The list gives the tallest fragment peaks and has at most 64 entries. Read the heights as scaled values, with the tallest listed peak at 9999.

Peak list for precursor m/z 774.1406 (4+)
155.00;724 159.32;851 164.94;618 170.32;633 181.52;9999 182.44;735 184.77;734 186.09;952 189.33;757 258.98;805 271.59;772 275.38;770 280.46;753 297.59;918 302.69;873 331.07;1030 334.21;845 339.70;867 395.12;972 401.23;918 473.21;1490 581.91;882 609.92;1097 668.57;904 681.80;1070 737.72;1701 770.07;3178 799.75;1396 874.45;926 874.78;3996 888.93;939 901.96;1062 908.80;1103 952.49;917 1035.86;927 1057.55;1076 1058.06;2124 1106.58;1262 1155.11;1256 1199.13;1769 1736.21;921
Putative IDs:
- GQWTPESPPPLTSTYTIFHGERPELPR [fairly high]
Modified residues: none
Chemical formula: C141H209N37O42
Calculated mass: 3092.5356 Da
Bond coverage: 7 of 26
Protein's organism: Chlamydomonas reinhardtii
Precursor neutral mass: 3092.533 Da
Assignments:
770.07: y20(3+)
1058.06: y18(2+) iso1
737.72: y19(3+)
473.21: b4
1057.55: y18(2+)
901.96: y15(2+)
186.09: b2
874.45: y23(3+)
952.49: y16(2+)

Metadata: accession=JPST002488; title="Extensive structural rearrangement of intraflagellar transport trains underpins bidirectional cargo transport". In terms of species, the sample is from Chlamydomonas reinhardtii. Experimental condition: strain: CC-4422 (dhc1b-3, mt+); genotype: dhc1b-3 temperature-sensitive dynein-2 heavy chain mutant; material: cilia; treatment: 34 °C for 10 hours, in situ DSSO cross-linking; medium: Tris-acetate-phosphate (TAP); extract: DSSO cross-linked peptides, size exclusion chromatography fraction; fraction: SEC C4. Cleavage enzyme: trypsin. Recorded on Orbitrap Eclipse.